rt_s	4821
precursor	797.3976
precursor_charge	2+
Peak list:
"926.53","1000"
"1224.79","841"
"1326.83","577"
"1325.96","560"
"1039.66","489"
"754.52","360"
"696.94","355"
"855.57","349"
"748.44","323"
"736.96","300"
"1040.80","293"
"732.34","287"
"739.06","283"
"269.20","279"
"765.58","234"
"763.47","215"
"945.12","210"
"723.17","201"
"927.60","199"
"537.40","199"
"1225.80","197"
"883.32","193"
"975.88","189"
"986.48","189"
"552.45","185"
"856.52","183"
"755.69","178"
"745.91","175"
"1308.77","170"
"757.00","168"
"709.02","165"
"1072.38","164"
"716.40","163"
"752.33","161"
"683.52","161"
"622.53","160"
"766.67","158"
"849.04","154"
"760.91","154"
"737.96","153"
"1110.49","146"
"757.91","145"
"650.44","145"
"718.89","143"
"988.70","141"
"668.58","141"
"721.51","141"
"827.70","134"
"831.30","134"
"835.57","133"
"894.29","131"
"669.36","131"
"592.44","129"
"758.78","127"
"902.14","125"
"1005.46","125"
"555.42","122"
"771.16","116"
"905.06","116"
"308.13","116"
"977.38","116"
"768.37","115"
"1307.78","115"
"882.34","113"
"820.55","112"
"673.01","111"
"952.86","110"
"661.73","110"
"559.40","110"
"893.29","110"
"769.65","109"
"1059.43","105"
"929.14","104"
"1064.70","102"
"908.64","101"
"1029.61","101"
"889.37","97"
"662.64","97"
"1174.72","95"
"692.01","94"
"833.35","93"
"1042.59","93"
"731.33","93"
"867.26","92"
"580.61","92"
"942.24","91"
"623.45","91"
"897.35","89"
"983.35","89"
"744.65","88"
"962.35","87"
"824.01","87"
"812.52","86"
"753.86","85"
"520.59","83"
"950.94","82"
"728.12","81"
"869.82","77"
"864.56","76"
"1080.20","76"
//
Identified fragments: 926.53: y8, 1224.79: y11, 1326.83: y12+i, 1325.96: y12, 1039.66: y9, 754.52: y6, 855.57: y7, 1040.80: y9+i, 269.20: b2, 927.60: y8+i, 537.40: b5-H2O, 1225.80: y11+i, 552.45: y4, 856.52: y7+i, 755.69: y6+i, 1308.77: y12-NH3, 683.52: y5, 650.44: b6-H2O, 555.42: b5, 1307.78: y12-H2O, 1042.59: b10, 520.59: y9^2
Likeliest peptide: MHTNALATAMTLYR
Reliability: very strong, 99%
Molecular formula: C68H112N20O20S2
Monoisotopic mass: 1592.7803 Da
Share of listed intensity explained: 39%
Source protein: UPF0175 family protein (FQA18_07625, A0A558GBV0)
Position in protein: 1-14
Protein's organism: Haloferax volcanii

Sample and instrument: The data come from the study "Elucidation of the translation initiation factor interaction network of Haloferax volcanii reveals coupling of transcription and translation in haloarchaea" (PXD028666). The sample comes from Haloferax volcanii. The study maps the protein-protein interaction network of archaeal translation initiation factors and RNA polymerase subunits in Haloferax volcanii. N-terminally His6-tagged baits were overproduced in deletion or wild-type strains, affinity isolated under high salt, and co-isolated proteins identified by LC-MS/MS, with DHFR-overproducing and empty-vector strains as negative controls, in three biological replicates. Conditions of this sample: material: cytoplasmic extract, nickel affinity eluate; extract: His6-tag co-affinity isolation, tryptic digest. Digestion was done with trypsin. The peptide ions were fragmented by CID; the mass spectrometer was LTQ Orbitrap Velos. The fragment scans are low resolution (about ±0.5 m/z).